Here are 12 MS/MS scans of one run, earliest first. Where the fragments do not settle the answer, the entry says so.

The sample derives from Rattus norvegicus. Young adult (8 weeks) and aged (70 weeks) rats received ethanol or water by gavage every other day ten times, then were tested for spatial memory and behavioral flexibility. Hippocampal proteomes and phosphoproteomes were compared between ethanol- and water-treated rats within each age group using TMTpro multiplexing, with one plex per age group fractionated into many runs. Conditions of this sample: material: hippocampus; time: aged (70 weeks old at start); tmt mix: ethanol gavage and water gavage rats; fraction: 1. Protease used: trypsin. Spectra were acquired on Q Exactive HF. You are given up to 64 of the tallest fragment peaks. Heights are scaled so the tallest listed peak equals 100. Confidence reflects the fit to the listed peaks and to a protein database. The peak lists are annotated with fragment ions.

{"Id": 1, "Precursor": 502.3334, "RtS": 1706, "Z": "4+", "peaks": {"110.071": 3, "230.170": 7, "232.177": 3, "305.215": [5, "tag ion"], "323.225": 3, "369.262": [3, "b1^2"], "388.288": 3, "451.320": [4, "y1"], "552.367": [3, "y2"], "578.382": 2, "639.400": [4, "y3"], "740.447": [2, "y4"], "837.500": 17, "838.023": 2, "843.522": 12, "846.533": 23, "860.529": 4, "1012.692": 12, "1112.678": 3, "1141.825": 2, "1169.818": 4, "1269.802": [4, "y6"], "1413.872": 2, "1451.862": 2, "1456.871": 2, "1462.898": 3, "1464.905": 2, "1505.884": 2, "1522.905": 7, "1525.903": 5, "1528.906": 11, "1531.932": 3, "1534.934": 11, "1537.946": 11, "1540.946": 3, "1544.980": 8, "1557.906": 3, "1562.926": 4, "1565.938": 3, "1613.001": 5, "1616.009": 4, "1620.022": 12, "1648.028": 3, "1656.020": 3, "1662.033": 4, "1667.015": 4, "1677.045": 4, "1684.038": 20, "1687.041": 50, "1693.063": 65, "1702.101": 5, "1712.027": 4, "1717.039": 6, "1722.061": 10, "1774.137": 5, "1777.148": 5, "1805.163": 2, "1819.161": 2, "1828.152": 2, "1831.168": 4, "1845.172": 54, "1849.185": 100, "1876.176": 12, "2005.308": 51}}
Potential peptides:
* [TMTpro]-K[TMTpro]PK[TMTpro]TSTK[TMTpro]	85%

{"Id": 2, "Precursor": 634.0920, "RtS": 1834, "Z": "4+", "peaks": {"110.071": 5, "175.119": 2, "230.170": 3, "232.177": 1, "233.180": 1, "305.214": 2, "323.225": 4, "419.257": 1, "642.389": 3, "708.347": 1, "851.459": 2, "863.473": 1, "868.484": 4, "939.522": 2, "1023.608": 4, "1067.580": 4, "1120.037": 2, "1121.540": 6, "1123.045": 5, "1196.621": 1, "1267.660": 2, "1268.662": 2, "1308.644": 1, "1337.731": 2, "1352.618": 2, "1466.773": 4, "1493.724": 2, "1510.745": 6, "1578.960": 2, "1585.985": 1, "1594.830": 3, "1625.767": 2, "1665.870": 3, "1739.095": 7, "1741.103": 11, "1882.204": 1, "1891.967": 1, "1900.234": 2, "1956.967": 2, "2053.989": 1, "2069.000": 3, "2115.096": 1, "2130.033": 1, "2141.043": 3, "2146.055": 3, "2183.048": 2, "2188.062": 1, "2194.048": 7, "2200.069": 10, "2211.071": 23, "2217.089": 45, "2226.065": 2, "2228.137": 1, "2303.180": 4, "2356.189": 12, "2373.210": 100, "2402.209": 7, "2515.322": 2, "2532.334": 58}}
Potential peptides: unknown

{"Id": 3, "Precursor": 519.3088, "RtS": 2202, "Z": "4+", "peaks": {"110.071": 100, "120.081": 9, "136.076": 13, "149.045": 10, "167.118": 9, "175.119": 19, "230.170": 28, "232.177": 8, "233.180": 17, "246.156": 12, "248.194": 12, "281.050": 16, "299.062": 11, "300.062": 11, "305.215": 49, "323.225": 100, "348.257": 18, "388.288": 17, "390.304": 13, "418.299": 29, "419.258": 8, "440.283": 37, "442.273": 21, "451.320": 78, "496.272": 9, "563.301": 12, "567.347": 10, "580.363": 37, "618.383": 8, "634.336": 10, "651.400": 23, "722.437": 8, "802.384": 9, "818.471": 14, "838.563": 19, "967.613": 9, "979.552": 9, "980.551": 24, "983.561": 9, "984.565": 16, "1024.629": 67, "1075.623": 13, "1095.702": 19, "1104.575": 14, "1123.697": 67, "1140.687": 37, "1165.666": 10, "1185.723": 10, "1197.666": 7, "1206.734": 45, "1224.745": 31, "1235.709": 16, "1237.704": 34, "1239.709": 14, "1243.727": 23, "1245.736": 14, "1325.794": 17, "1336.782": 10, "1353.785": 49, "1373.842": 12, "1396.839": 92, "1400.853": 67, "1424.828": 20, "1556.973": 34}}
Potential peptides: unassigned

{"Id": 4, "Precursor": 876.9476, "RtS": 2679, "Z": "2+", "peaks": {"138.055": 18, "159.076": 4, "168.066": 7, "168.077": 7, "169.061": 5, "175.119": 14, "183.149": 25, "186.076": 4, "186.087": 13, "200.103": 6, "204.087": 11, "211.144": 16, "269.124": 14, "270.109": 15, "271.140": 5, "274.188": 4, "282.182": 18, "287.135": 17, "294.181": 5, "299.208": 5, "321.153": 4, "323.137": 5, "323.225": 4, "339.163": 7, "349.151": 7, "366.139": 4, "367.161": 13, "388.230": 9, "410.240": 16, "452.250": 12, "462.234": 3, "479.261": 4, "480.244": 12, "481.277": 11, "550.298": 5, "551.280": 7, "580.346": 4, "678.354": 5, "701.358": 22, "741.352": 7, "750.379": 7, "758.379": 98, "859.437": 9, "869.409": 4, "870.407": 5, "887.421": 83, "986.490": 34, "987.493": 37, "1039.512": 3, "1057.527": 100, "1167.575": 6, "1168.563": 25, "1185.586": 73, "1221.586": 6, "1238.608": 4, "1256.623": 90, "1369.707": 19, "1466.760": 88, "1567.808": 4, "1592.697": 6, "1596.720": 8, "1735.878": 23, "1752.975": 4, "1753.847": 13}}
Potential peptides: unidentified

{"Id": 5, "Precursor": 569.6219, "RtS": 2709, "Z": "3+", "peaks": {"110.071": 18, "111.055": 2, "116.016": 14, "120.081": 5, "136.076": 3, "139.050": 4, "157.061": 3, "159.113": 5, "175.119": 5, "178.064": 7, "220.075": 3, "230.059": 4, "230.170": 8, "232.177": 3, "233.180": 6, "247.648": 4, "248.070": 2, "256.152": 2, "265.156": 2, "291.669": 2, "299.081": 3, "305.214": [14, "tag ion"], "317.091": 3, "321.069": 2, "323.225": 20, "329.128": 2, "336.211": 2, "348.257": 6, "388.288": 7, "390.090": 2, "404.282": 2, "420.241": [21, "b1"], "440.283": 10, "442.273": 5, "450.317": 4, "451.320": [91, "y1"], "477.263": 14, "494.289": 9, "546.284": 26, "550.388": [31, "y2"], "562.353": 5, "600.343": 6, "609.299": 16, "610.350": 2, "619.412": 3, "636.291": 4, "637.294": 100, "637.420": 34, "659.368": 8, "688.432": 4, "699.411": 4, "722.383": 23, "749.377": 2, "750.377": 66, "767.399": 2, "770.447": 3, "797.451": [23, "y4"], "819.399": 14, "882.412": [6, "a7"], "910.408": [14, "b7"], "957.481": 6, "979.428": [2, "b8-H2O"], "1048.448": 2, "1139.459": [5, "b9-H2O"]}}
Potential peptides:
* [TMTpro]-DSSDGSGSC[Carbamidomethyl]VK[TMTpro]	60%

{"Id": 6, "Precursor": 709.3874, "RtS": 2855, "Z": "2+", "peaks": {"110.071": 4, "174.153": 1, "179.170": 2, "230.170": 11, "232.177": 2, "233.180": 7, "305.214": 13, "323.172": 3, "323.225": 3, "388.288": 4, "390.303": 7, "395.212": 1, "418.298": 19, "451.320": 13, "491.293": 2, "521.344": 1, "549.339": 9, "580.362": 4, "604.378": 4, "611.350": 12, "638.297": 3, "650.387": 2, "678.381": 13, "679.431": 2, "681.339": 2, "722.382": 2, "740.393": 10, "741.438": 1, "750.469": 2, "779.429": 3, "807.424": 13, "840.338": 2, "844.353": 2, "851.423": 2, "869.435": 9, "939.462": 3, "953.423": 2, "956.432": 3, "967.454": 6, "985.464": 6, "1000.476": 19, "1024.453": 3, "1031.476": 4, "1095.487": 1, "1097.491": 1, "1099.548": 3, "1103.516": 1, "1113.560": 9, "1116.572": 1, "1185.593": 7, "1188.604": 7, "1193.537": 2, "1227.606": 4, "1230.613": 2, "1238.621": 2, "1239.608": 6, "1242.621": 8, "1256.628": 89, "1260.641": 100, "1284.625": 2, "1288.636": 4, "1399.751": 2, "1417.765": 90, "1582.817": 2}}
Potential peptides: unknown

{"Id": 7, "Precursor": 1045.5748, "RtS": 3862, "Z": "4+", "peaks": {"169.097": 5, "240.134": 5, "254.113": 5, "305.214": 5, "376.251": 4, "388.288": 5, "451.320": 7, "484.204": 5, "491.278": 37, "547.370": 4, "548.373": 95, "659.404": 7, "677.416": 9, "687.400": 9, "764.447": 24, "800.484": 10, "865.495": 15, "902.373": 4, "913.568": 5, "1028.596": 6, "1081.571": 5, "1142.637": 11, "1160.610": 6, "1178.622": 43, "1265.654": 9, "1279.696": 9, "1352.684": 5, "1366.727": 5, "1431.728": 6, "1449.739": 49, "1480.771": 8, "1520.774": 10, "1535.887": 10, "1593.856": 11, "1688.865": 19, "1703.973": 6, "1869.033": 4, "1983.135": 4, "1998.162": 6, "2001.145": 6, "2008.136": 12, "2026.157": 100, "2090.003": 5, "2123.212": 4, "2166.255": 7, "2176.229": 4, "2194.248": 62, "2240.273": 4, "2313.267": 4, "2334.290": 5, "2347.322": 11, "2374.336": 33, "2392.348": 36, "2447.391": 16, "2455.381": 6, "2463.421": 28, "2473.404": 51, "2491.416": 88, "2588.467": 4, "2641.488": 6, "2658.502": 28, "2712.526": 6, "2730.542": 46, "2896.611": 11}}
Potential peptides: none found

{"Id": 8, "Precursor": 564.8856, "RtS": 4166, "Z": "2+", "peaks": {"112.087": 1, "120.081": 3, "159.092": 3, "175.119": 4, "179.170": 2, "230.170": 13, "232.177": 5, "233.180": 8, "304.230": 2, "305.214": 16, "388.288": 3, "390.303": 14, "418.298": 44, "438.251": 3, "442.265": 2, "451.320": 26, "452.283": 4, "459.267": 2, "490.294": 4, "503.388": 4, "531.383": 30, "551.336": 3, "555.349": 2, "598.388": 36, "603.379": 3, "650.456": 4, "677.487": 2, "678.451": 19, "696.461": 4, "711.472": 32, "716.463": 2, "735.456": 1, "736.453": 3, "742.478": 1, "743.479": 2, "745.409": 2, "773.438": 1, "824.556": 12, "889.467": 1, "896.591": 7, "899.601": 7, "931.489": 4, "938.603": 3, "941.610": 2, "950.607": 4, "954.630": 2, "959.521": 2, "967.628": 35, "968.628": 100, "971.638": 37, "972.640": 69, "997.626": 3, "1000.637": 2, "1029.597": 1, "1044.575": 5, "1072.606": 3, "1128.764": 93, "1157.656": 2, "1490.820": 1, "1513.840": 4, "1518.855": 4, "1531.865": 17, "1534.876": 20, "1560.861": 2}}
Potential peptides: unassigned

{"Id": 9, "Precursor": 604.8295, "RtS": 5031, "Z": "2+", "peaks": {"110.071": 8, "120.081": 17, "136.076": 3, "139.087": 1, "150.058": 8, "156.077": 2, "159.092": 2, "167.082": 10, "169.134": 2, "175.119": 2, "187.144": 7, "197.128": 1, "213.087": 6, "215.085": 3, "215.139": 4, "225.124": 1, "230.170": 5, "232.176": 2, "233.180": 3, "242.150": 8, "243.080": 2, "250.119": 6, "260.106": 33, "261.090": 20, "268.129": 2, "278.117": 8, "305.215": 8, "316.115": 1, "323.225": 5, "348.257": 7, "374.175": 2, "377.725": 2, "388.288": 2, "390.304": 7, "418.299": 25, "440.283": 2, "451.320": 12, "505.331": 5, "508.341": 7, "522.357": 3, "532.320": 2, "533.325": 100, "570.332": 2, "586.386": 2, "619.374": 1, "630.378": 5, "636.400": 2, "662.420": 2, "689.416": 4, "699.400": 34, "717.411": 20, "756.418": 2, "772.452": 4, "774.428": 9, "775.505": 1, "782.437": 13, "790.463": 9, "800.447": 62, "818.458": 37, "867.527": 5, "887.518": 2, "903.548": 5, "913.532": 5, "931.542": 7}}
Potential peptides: none found

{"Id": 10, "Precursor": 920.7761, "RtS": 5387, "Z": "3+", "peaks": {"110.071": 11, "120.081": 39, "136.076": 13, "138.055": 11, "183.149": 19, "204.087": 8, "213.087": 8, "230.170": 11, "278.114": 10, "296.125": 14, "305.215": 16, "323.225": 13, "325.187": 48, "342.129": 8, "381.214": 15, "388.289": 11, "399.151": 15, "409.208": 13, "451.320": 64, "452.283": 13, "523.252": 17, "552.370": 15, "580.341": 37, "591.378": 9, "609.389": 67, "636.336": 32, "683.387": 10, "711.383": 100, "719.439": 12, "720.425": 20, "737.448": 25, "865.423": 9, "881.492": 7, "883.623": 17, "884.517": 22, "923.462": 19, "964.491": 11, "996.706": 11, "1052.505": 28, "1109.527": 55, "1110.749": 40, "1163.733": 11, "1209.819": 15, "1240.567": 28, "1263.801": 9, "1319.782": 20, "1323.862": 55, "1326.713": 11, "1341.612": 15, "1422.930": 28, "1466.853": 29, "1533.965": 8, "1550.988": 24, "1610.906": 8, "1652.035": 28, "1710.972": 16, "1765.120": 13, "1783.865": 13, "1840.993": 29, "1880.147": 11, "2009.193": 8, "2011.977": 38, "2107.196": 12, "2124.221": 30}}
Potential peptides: no confident match

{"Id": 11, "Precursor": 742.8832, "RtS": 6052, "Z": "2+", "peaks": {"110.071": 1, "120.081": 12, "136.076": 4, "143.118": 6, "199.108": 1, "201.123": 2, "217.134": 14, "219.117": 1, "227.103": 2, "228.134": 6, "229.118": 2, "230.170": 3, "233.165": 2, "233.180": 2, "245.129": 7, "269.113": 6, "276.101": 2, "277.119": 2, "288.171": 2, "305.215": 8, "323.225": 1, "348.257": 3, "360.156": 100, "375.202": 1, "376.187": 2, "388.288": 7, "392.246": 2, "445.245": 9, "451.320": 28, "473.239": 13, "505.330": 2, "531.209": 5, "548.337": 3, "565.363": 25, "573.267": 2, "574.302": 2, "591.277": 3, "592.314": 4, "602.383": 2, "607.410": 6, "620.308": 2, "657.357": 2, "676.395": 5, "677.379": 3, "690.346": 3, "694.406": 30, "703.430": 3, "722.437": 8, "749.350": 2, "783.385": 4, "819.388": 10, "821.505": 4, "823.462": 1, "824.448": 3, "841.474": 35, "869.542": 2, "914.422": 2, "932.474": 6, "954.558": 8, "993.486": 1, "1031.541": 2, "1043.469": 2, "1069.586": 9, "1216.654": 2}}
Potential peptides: no confident match

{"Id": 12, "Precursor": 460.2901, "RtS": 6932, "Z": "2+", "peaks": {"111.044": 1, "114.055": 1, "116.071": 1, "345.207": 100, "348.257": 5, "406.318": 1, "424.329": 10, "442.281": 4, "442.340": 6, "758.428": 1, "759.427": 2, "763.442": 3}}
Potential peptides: not identified